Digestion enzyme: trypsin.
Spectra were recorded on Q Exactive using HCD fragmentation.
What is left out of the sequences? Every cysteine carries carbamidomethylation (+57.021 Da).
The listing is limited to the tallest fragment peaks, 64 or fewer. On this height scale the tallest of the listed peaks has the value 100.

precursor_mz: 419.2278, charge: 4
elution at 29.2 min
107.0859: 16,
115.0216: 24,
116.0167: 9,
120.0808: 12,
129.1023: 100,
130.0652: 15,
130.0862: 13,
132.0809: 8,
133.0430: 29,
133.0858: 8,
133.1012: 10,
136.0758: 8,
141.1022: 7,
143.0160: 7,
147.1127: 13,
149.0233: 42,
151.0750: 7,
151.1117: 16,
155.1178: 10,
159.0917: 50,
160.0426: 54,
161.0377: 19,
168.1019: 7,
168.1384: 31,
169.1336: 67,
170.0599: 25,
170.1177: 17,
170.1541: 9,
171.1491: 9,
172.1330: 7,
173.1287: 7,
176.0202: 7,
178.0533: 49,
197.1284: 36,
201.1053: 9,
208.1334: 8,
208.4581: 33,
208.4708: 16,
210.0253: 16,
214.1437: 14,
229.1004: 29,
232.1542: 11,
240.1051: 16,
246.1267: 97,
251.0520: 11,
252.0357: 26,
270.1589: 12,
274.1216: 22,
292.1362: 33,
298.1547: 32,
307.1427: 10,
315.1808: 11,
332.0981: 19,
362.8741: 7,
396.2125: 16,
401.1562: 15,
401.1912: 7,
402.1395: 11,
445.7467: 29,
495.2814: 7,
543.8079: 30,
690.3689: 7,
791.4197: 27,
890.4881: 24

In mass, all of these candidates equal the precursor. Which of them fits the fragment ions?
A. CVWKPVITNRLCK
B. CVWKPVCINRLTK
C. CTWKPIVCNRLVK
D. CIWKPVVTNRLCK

D, sequence CIWKPVVTNRLCK. Matching the b and y ions to the spectrum gives 5 for A, 1 for B, 1 for C and 11 for D.

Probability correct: 99%
Peaks accounted for:
- y1-H2O, 129.1023
- a2, 246.1267
- imm W, 159.0917
- y9(2+), 543.8079
- a1, 133.0430
- y7(2+), 445.7467
- y6, 791.4197
- y7, 890.4881
- b2, 274.1216
- y6(2+), 396.2125
- y1, 147.1127
- y1-NH3, 130.0862
- y2, 307.1427
- y8(2+), 495.2814
- y5, 690.3689
- y9(3+), 362.8741